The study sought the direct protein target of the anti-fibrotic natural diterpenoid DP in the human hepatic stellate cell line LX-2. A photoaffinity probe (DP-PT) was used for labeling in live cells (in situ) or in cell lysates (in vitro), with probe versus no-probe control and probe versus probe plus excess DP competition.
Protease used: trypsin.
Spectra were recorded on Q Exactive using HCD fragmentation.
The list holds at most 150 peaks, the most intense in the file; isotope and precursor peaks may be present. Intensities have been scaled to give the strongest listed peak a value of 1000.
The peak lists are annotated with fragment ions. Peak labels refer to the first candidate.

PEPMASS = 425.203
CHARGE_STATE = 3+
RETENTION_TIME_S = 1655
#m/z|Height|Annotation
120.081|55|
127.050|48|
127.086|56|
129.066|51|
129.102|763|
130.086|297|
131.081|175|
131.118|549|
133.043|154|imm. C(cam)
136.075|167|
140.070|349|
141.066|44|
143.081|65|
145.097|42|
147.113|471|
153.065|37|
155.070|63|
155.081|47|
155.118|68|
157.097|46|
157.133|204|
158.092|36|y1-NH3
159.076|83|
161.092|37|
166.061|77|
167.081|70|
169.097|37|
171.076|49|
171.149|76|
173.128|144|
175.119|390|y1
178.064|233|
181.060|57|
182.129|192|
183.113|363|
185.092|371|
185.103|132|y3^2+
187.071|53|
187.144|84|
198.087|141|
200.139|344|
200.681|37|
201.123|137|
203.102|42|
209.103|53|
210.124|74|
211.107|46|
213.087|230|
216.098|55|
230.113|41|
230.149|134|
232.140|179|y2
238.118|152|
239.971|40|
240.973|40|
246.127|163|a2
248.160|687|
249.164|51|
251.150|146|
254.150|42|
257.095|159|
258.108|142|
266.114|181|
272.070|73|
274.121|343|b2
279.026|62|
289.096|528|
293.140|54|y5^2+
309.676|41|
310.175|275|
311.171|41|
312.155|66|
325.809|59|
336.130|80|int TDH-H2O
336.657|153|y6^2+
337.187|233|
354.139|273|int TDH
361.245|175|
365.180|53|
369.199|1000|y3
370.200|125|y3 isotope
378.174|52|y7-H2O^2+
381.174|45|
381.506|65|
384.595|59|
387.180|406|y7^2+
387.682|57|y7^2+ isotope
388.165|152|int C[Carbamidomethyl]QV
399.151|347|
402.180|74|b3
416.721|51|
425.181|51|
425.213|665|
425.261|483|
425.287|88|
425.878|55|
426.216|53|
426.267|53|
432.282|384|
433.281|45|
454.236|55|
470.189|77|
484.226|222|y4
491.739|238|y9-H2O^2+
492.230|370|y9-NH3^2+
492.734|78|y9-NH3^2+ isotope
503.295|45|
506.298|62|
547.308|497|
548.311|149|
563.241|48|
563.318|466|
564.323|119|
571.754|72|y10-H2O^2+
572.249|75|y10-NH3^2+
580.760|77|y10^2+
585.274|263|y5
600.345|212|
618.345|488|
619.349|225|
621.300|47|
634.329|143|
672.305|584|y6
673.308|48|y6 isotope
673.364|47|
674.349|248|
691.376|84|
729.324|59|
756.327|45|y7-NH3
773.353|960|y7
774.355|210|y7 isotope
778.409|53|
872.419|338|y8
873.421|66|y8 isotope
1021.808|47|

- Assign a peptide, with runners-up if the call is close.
  #1 LC[Carbamidomethyl]QVTSTDHGR 0.99

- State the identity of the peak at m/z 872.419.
  The signal at m/z 872.419 corresponds to y8, namely the last 8 residues (VTSTDHGR), charge 1+.

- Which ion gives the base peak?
  What appears at m/z 369.199 is y3, namely the last 3 residues (HGR), charge 1+.

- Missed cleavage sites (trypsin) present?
  No, none.

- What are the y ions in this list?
  y1, y2, y3, y4, y5, y6, y7, y8 and y10.